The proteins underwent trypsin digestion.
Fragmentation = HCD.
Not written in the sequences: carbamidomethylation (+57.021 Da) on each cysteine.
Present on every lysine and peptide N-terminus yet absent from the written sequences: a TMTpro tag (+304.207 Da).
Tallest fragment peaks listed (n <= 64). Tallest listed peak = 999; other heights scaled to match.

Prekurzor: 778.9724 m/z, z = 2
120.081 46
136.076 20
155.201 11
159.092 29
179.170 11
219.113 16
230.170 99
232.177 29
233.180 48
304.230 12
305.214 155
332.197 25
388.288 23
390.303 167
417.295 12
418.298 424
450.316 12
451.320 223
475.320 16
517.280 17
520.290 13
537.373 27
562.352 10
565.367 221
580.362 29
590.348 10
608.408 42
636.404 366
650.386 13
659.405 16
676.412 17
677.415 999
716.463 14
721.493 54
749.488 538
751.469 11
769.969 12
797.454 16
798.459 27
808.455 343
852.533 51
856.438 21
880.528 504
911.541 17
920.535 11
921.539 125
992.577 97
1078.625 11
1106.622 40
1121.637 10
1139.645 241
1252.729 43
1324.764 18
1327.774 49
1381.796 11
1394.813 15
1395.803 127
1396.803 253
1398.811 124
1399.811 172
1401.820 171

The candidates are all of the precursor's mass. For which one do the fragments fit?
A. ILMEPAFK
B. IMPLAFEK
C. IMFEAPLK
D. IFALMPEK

Choose D, IFALMPEK. Matching the b and y ions to the spectrum gives 4 for A, 7 for B, 4 for C and 13 for D.

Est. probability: 99%
Ions assigned: imm(F) (120.08), internal-FA (219.11), whole tag (305.21), internal-FAL (332.20), a1 (390.30), b1 (418.30), y1 (451.32), a2 (537.37), y2-H2O (562.35), b2 (565.37), y2 (580.36), a3 (608.41), b3 (636.40), y3-H2O (659.41), y3 (677.42), a4 (721.49), b4 (749.49), prec-H2O++ (769.97), y4 (808.46), a5 (852.53), b5 (880.53), y5 (921.54), y6 (992.58), a7 (1078.63), b7 (1106.62), y7-H2O (1121.64), y7 (1139.65)